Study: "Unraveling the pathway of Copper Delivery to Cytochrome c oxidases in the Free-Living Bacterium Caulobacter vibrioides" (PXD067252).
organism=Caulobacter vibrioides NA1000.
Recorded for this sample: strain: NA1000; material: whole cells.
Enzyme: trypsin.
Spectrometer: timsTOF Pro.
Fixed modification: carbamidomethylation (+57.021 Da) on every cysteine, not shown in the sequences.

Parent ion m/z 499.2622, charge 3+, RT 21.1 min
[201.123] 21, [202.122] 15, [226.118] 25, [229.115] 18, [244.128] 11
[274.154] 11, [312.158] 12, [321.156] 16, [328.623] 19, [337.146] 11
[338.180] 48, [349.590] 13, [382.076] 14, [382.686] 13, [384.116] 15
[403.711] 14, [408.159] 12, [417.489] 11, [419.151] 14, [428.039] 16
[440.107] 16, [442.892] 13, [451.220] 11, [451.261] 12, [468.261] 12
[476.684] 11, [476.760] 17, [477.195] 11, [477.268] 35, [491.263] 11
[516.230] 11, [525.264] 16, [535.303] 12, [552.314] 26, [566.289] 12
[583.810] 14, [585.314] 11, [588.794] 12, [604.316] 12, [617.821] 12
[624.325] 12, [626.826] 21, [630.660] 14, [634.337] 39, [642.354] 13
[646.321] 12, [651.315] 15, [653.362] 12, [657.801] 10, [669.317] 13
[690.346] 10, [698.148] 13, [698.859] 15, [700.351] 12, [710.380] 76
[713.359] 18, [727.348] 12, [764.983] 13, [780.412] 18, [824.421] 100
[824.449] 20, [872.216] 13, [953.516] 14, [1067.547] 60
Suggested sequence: VETVDKNGTTLYR
Assignment confidence: very strong
Lower-ranked matches: none found
Molecular formula: C64H106N18O23
Theoretical neutral mass: 1494.7678 Da
Share of listed intensity explained: 46%
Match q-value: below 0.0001
From protein: Cell division protein FtsN (ftsN, B8GX61)
Taxon: Caulobacter vibrioides
Observed mass: 1494.765 Da
Stretches of unproven order: Y12-R13
Ions assigned:
[201.123] 21 = a2, [202.122] 15 = ?, [226.118] 25 = ?, [229.115] 18 = b2, [244.128] 11 = internal DK
[274.154] 11 = ?, [312.158] 12 = b3-H2O, [321.156] 16 = y2-NH3, [328.623] 19 = ?, [337.146] 11 = ?
[338.180] 48 = y2, [349.590] 13 = ?, [382.076] 14 = ?, [382.686] 13 = ?, [384.116] 15 = ?
[403.711] 14 = y7-H2O^2, [408.159] 12 = ?, [417.489] 11 = ?, [419.151] 14 = ?, [428.039] 16 = ?
[440.107] 16 = ?, [442.892] 13 = ?, [451.220] 11 = ?, [451.261] 12 = y3, [468.261] 12 = ?
[476.684] 11 = ?, [476.760] 17 = y8^2, [477.195] 11 = ?, [477.268] 35 = ?, [491.263] 11 = ?
[516.230] 11 = ?, [525.264] 16 = y9-H2O^2, [535.303] 12 = ?, [552.314] 26 = y4, [566.289] 12 = ?
[583.810] 14 = y10^2, [585.314] 11 = ?, [588.794] 12 = ?, [604.316] 12 = ?, [617.821] 12 = ?
[624.325] 12 = ?, [626.826] 21 = ?, [630.660] 14 = ?, [634.337] 39 = y11^2, [642.354] 13 = ?
[646.321] 12 = ?, [651.315] 15 = ?, [653.362] 12 = y5, [657.801] 10 = ?, [669.317] 13 = ?
[690.346] 10 = y12-NH3^2, [698.148] 13 = ?, [698.859] 15 = y12^2, [700.351] 12 = ?, [710.380] 76 = y6
[713.359] 18 = ?, [727.348] 12 = ?, [764.983] 13 = ?, [780.412] 18 = ?, [824.421] 100 = y7
[824.449] 20 = ?, [872.216] 13 = ?, [953.516] 14 = ?, [1067.547] 60 = y9